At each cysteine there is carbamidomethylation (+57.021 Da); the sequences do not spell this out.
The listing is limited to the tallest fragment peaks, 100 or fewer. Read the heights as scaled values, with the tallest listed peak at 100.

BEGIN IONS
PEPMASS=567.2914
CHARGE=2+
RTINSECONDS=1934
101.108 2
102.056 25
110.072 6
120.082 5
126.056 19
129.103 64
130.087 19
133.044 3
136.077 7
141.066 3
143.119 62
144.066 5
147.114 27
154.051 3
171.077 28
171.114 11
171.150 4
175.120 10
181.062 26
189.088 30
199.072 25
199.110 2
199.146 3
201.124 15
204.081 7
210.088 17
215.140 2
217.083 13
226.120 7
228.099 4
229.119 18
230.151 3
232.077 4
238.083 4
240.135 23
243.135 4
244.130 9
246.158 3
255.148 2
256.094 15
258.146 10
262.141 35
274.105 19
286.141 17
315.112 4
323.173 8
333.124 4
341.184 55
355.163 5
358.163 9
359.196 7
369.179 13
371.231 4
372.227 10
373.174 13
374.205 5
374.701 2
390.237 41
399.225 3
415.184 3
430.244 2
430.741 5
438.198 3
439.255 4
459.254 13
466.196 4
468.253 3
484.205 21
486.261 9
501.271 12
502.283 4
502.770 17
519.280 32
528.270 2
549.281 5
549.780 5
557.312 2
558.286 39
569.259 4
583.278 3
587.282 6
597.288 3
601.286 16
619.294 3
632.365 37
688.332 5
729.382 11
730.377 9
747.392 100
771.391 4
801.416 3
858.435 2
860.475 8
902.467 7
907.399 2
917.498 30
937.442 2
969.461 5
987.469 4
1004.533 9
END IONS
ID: ESGIDLEKDK
Est. probability: 99%
Chemical formula: C47H80N12O20
Share of listed intensity explained: 72%
Bond coverage: 9 of 9
Protein match: Heat shock protein SSC1, mitochondrial (SSC1, P83784)
Position in protein: 271-280
Protein's organism: Candida albicans
Measured neutral mass: 1132.568 Da
Order not fixed by the main ion series: none
Assignments: 101.108 immonium K | 102.056 a1 | 129.103 y1-18 | 130.087 y1-17 | 143.119 int. GI-28 | 147.114 y1 | 171.114 int. GI | 189.088 a2 | 199.072 b2-18 | 201.124 int. ID-28 | 215.140 int. LE-28 | 217.083 b2 | 229.119 int. ID | 230.151 int. EK-28 | 240.135 int. EK-18 | 243.135 int. LE | 244.130 y2-18 | 256.094 b3-18 | 258.146 int. EK | 262.141 y2 | 274.105 b3 | 286.141 int. GID | 355.163 int. EKD-18 | 358.163 int. DLE | 369.179 b4-18 | 371.231 int. LEK | 372.227 y3-18 | 373.174 int. EKD | 390.237 y3 | 399.225 int. GIDL | 430.741 y7^2 | 459.254 y8^2 | 484.205 b5-18 | 486.261 int. DLEK | 501.271 y4-18 | 502.770 y9^2 | 519.280 y4 | 558.286 parent-18^2 | 597.288 b6-18 | 632.365 y5 | 729.382 y6-18 | 747.392 y6 | 860.475 y7 | 917.498 y8 | 969.461 b9-18 | 987.469 b9 | 1004.533 y9

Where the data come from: Sample: Candida albicans. Conditions of this sample: material: isolated mitochondria; extract: FASP trypsin digest. Cleavage enzyme: trypsin. Tandem mass spectra were obtained on LTQ Orbitrap Elite by means of HCD fragmentation.